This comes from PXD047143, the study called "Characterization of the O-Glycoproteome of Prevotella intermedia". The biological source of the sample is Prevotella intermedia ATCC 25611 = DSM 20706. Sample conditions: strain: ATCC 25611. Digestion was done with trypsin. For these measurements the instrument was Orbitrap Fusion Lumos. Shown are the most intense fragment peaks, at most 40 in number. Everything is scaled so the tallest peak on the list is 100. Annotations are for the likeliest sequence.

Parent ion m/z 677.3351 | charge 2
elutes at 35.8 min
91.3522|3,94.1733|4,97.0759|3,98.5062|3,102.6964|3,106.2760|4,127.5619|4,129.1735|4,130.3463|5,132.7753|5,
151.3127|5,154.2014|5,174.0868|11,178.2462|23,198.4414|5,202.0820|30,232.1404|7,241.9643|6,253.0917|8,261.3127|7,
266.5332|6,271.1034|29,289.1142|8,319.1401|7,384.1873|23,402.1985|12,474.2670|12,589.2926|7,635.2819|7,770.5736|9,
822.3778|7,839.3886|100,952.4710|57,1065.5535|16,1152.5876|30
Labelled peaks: 232.1404 y2 +GR, 474.2670 y4 +EI, 589.2926 y5 +D, 839.3886 y7 +YS, 952.4710 y8 +I, 1065.5535 y9 +L, 1152.5876 y10 +S, 202.0820 b2 +NS, 289.1142 b3 +S, 402.1985 b4 +L, 271.1034 b3-H2O, 384.1873 b4-H2O, 174.0868 a2
Potential peptides:
- NSSLIYSDEIGR, probability 99%
Precursor error: -1.2 ppm
Matched intensity: 72%
Bonds covered: 7 of 11
Precursor neutral mass: 1352.656 Da